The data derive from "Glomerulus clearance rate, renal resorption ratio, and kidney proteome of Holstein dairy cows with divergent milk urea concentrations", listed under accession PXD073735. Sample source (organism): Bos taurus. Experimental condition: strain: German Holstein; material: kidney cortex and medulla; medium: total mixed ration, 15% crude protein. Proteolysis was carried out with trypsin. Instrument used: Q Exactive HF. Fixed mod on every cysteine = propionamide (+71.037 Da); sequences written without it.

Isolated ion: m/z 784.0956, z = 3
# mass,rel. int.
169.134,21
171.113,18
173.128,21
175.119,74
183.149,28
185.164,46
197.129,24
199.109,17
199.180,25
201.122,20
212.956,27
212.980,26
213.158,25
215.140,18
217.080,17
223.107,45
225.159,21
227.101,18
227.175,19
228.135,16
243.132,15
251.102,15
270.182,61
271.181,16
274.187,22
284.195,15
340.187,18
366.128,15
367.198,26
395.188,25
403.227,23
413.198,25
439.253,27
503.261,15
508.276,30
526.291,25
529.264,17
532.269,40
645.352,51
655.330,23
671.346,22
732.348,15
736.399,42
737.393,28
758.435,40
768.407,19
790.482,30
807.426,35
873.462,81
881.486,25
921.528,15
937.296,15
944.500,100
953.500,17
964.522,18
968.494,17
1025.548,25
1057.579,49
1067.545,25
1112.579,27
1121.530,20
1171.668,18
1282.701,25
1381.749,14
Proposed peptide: ESPVIPLVESELLADILEEVR (firm, 99%)
PTMs: none
Calculated monoisotopic mass: 2349.2679 Da
Mass error: -1.2 ppm
Bond coverage: 12 of 20
Source protein: Trans-1,2-dihydrobenzene-1,2-diol dehydrogenase (DHDH, Q148L6)
Residues: 303-323
Order not fixed by the main ion series: E1-S2, P3-V4, I5-E9, S10-L12
Identified fragments: 175.12 y1 | 217.08 b2 | 274.19 y2 | 395.19 b4-18 | 403.23 y3 | 413.20 b4 | 439.25 internal PLVE | 508.28 b5-18 | 532.27 y4 | 645.35 y5 | 758.44 y6 | 873.46 y7 | 944.50 y8 | 964.52 b9 | 1057.58 y9
Looks chimeric with: IVAPELYIAVGISGAIQHLAGMK [z=3] - 213.16 b2 | 284.20 b3 | 1025.55 y10 | 1112.58 y11 | 1381.75 y14